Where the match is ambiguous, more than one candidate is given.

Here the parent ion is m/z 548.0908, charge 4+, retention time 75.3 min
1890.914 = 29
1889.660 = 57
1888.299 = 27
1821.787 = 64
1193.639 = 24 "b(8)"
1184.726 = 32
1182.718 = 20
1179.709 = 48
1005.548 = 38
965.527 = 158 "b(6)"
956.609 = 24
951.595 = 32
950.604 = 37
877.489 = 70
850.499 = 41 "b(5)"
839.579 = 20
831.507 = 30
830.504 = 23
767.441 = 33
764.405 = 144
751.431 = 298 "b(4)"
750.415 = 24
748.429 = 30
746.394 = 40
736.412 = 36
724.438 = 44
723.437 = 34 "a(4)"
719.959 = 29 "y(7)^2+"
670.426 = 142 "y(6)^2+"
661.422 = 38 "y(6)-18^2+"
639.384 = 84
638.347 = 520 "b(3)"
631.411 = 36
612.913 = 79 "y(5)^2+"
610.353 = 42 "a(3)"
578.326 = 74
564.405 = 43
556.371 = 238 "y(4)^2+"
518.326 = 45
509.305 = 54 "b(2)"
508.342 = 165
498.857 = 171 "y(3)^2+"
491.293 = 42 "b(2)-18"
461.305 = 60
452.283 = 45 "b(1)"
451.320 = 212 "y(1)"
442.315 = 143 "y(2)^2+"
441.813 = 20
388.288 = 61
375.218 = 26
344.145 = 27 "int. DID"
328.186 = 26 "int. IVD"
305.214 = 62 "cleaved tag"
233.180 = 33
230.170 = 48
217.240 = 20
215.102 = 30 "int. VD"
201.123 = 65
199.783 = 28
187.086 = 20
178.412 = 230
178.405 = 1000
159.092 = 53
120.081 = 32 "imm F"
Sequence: [TMTpro]-FGEIVDIDIK[TMTpro]K[TMTpro]
Probability correct: 0.99
Calculated mass: 2188.3289 Da | Error: +2.4 ppm | Measured neutral mass: 2188.334 Da | Order taken from the database: none

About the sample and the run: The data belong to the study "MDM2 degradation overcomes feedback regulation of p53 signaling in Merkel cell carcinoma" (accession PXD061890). Species of origin: Homo sapiens. Digestion protease: trypsin. Instrument: Orbitrap Fusion Lumos, HCD.